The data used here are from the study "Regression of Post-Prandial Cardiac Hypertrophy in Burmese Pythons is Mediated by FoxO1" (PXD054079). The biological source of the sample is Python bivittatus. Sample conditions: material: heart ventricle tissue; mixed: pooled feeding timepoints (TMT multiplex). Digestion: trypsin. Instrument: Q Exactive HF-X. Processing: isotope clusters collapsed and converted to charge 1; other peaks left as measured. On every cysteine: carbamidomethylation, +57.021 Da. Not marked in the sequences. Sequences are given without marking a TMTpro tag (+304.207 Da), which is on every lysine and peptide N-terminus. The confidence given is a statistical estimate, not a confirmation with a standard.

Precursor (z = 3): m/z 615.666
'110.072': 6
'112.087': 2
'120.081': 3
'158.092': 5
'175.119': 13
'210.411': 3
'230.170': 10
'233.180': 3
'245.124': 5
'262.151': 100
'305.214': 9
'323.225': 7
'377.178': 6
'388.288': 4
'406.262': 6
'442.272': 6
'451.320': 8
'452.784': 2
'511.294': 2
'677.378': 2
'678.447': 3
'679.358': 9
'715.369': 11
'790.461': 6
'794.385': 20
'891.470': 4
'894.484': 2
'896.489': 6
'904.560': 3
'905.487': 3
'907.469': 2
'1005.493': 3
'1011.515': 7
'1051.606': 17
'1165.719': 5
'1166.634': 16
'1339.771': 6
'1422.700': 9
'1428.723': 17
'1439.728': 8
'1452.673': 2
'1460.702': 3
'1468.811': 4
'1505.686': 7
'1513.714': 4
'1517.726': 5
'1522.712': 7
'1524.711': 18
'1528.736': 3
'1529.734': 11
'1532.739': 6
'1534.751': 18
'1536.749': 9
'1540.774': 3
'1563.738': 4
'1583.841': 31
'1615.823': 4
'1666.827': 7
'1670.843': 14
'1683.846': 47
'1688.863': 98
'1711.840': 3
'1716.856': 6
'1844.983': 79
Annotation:
mz,ion
175.119,y(1) +R
262.151,y(2) +S
377.178,y(3) +D
1051.606,y(6) +IKE
1166.634,y(7) +D
1439.728,y(10) +TGD
406.262,b(1) +T
679.358,b(4) +TGD
794.385,b(5) +D
907.469,b(6) +I
1339.771,b(7) +K
1468.811,b(8) +E
1583.841,b(9) +D
158.092,y(1)-17
245.124,y(2)-17
1422.700,y(10)-17
1844.983,p
677.378,int KED
790.461,int DIKE
112.087,Imm-R-17
305.214,whole tag
Putative peptide: TTGDDIKEDSR
Conf.: 0.99
PTMs: only the fixed ones
Molecular formula: C64[13C]14H131N17[15N]4O29
Intensity explained: 47%
Bonds covered: 8 of 10
Protein match: Monocarboxylate transporter 1 (SLC16A1, A0A9F2QXL6)
Species: Python bivittatus
Observed mass: 1843.976 Da
Order not shown by the fragments: T2-D4